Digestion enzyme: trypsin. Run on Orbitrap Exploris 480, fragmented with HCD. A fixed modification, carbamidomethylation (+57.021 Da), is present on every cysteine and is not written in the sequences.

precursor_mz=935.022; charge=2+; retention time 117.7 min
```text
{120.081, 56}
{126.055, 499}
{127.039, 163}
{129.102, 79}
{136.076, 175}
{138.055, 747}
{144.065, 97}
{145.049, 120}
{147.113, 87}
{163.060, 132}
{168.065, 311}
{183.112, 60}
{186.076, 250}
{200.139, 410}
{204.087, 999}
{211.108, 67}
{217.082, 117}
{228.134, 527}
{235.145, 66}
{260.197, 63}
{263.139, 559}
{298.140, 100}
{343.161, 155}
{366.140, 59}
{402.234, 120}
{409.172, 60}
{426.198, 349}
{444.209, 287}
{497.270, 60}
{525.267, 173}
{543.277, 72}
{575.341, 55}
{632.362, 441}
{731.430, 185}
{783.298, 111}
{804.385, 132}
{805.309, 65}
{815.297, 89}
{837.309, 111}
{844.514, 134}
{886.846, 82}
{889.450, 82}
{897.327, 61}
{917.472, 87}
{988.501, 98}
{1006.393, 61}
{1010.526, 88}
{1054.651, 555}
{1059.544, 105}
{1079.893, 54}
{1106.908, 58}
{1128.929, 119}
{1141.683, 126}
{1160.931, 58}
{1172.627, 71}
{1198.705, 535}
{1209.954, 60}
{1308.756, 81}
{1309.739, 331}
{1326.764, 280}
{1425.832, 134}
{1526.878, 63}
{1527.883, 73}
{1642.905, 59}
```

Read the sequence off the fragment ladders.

With m/z 935.022 and charge 2+, the precursor has a neutral mass of 1868.029 Da.

y ions in order from the C-terminus, measured from water plus a proton (19.018):
y1 147.113: +128.095 = K
y2 260.197: +113.084 = L/I
y 575.341: +315.144 = an unassigned stretch
y 632.362: +57.021 = G
y 731.430: +99.068 = V
y 844.514: +113.084 = L/I
y 1054.651: +210.137 = a gap consistent with L/I + P
y 1141.683: +87.032 = S
y 1198.705: +57.022 = G
y 1326.764: +128.059 = Q
y 1425.832: +99.068 = V
y 1526.878: +101.046 = T
From the final y ion to the full peptide (MH+): 342.16 = an unassigned stretch

b series (read from the N-terminus; start 1.007, a proton):
b2 228.134: +227.127 = a gap consistent with A + R, or L/I + N, or Q + V
b3 343.161: +115.027 = D
b4 444.209: +101.048 = T
b5 543.277: +99.068 = V

Result: <227.127>DTVQGS<210.137>LVG<315.144>LK, incomplete where a mass is shown. L stands for leucine or isoleucine, which have the same mass.

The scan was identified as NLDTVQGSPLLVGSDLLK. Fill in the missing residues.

- NL: calculated 227.127, observed 227.127
- PL: calculated 210.137, observed 210.137
- SDL: calculated 315.143, observed 315.144
Peptide mass: 1868.025 Da (calculated).

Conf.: 0.99
Marked peaks: 129.102 [y1-H2O], 147.113 [y1], 200.139 [a2], 211.108 [b2-NH3], 217.082 [int. DT], 228.134 [b2], 260.197 [y2], 343.161 [b3], 426.198 [b4-H2O], 444.209 [b4], 525.267 [b5-H2O], 543.277 [b5], 575.341 [y5], 632.362 [y6], 731.430 [y7], 844.514 [y8], 1054.651 [y10], 1141.683 [y11], 1198.705 [y12], 1308.756 [y13-H2O], 1309.739 [y13-NH3], 1326.764 [y13], 1425.832 [y14], 1526.878 [y15], 1527.883 [y15 M+1]